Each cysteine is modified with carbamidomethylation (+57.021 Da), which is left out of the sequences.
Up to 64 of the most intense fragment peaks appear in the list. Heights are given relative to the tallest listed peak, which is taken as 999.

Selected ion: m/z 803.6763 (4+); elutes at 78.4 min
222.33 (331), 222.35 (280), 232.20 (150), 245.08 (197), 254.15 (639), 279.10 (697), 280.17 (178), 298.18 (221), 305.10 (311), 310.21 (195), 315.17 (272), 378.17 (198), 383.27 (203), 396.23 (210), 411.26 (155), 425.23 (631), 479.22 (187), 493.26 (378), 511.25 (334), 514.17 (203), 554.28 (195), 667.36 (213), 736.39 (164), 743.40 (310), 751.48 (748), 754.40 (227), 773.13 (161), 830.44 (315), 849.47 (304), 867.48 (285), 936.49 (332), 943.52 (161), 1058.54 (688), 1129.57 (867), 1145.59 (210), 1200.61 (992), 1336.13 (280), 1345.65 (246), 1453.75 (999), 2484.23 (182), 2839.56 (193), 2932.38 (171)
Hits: {"LSPLVDELSLYDVVNTPGVAADLSHISSTAK": 0.90}
Molecular formula: C142H231N35O49
Intensity explained: 70%
Backbone bonds with an ion: 12 of 30
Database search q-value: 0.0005
Measured neutral mass: 3210.676 Da
Annotated peaks:
254.15	internal-PGV
279.10	internal-YD
280.17	b3-H2O
298.18	b3
310.21	internal-PLV
315.17	internal-VNT
383.27	a4
411.26	b4
425.23	internal-PLVD
493.26	y5
511.25	internal-PGVAAD
554.28	internal-PLVDE
667.36	internal-PLVDEL
736.39	b7-H2O
743.40	y7
754.40	b7
830.44	y8
849.47	b8-H2O
867.48	b8
936.49	b9-H2O
943.52	y9
1058.54	y10
1129.57	y11
1200.61	y12
1453.75	y15

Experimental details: Sample: Sordaria macrospora. Experimental condition: genotype: wild type; medium: SWG medium. Protein cleavage by trypsin. Spectra were acquired by HCD fragmentation; the instrument was Q Exactive HF.